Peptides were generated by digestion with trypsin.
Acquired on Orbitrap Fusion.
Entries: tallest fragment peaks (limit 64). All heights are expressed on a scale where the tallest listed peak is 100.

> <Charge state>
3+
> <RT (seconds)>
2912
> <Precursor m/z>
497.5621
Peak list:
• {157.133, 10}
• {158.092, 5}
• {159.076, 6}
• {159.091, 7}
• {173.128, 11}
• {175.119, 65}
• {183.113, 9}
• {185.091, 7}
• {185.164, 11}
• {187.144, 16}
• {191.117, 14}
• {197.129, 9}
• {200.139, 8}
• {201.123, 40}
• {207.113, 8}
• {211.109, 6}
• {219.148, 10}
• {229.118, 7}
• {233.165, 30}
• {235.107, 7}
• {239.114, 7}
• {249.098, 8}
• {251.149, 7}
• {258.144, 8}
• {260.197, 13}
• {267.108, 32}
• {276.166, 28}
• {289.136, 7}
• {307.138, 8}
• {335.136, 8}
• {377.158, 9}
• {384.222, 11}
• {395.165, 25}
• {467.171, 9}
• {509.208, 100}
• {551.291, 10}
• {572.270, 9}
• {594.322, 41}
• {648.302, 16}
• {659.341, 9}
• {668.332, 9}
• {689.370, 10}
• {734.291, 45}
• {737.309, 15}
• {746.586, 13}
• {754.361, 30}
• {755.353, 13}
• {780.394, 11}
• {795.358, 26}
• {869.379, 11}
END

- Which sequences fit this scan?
  * HEQNLDC(+57.02)GGGYIK	near certain, 99%

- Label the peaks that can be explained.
  239.114	a2
249.098	b2-18
260.197	y2
267.108	b2
335.136	int. GGGY
377.158	b3-18
395.165	b3
509.208	b4
594.322	y6
869.379	y8